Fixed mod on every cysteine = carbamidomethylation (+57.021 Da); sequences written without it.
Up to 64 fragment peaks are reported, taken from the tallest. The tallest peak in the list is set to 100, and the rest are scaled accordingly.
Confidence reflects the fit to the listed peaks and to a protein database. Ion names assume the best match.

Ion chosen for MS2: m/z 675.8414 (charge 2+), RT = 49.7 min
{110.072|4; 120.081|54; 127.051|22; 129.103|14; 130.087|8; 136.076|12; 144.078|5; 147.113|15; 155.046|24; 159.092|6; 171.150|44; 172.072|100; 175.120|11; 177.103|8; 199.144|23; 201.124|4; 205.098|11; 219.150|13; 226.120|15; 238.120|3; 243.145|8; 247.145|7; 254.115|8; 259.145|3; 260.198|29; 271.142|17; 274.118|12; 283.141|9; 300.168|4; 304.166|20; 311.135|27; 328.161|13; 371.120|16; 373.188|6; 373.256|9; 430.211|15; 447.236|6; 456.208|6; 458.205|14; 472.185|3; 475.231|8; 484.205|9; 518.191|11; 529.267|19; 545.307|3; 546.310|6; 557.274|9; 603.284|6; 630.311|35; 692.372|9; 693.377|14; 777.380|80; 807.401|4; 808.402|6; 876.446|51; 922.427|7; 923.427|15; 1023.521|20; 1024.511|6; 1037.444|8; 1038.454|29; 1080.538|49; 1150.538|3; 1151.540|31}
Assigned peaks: 147.113 = y1, 260.198 = y2, 529.267 = y5, 630.311 = y6, 777.380 = y7, 876.446 = y8, 1023.521 = y9, 1080.538 = y10, 172.072 = b2, 271.142 = b3, 328.161 = b4, 475.231 = b5, 129.103 = y1-H2O, 130.087 = y1-NH3, 430.211 = y8-NH3^2, 155.046 = b2-NH3, 254.115 = b3-NH3, 311.135 = b4-NH3, 458.205 = b5-NH3, 557.274 = b6-NH3, 144.078 = a2, 243.145 = a3, 300.168 = a4, 447.236 = a5, 177.103 = internal GF-CO, 205.098 = internal GF, 219.150 = internal FV-CO, 247.145 = internal FV, 304.166 = internal VGF, 371.120 = internal TN[Ammonia-loss]GD, 120.081 = imm F
Candidates, best first:
- GNVGFVFTN[Ammonia-loss]GDLK | 0.70
- anything else | 0.30

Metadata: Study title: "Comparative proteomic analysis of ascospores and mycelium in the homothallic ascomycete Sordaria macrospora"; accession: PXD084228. The biological material was derived from Sordaria macrospora. Conditions of this sample: genotype: wild type; medium: SWG medium. Proteolytic enzyme: trypsin. Fragmentation by HCD; spectra measured on Q Exactive HF.